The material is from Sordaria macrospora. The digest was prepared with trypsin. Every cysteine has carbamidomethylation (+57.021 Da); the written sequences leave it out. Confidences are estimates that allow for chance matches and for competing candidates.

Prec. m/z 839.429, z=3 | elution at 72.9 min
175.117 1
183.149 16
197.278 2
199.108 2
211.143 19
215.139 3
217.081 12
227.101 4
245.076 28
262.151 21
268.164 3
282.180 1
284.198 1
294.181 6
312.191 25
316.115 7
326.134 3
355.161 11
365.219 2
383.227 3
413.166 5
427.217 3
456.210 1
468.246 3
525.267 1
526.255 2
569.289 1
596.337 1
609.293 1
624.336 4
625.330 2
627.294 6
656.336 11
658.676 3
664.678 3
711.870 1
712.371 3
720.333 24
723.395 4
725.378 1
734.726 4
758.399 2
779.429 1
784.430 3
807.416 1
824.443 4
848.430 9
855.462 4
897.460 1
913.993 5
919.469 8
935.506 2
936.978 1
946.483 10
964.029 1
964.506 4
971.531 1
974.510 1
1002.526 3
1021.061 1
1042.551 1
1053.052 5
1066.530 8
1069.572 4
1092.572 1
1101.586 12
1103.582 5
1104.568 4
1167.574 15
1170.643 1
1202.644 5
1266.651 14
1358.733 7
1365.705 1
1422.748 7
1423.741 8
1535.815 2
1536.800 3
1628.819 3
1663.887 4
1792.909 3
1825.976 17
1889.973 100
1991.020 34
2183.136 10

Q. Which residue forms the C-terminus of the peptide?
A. Residue: arginine (R).

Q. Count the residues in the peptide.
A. 23 residues long.

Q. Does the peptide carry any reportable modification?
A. Yes, report oxidation on M20.

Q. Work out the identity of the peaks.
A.
175.117	y1 +R
262.151	y2 +S
720.333	y6
848.430	y7 +K
919.469	y8 +A
1066.530	y9 +F
1167.574	y10 +T
1266.651	y11 +V
1365.705	y12 +V
1422.748	y13 +G
711.870	y13 2+
1535.815	y14 +L
1663.887	y15 +Q
1792.909	y16 +E
1889.973	y17 +P
1991.020	y18 +T
245.076	b2 +DE
316.115	b3 +A
413.166	b4 +P
526.255	b5 +L
627.294	b6 +T
656.336	y6-CH4SO
784.430	y7-CH4SO
855.462	y8-CH4SO
525.267	y9-NH3 2+
1103.582	y10-CH4SO
1202.644	y11-CH4SO
1358.733	y13-CH4SO
1825.976	y17-CH4SO
936.978	y17-NH3 2+
2183.136	y20-H2O
1092.572	y20-NH3 2+
609.293	b6-H2O
217.081	a2
183.149	int PL-CO
199.108	int TP
211.143	int PL
215.139	int LT
227.101	int PE
282.180	int APL
294.181	int PLT-H2O
312.191	int PLT
355.161	int PEQ
383.227	int APLT
456.210	int TPEQ
468.246	int PEQL
624.336	int PEQLGV
1423.741	y13 isotope

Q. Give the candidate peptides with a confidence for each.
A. DEAPLTPEQLGVVTFAKPVM(ox)DSR
Posterior probability: 0.99

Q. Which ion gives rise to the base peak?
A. The peak at m/z 1889.973 is y17: the last 17 residues (PEQLGVVTFAKPVMDSR), charge 1+.